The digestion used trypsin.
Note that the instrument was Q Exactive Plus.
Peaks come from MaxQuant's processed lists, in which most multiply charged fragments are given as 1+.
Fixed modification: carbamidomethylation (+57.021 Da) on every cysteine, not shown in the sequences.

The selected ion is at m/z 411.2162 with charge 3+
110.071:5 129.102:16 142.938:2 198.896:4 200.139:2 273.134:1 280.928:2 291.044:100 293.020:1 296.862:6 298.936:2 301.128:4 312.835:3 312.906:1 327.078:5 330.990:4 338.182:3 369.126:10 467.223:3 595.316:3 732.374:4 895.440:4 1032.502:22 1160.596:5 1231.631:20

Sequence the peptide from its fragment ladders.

For precursor m/z 411.2162 and charge 3+: neutral mass 1230.627 Da.

y-ion series, C-terminus onward, starting at 19.018 (water plus a proton):
y2 338.182: +319.164 = tentatively R + Y, order unknown
y3 467.223: +129.041 = E
y4 595.316: +128.093 = K
y5 732.374: +137.058 = H
y6 895.440: +163.066 = Y
y7 1032.502: +137.062 = H
y8 1160.596: +128.094 = K
Beyond the last y ion, up to the whole peptide (MH+): 71.04 = A

Reading, N- to C-terminus: AKHYHKE<gap 319.164> (unresolved stretches are given as masses).

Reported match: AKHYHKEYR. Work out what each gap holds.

319.164 Da is YR, whose residues add up to 319.164.
Calculated mass 1230.626 Da; observed 1230.627 Da.

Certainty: firm
Fragment annotation: 110.071: imm. H; 200.139: b2; 338.182: y2; 467.223: y3; 595.316: y4; 732.374: y5; 895.440: y6; 1032.502: y7; 1160.596: y8; 1231.631: parent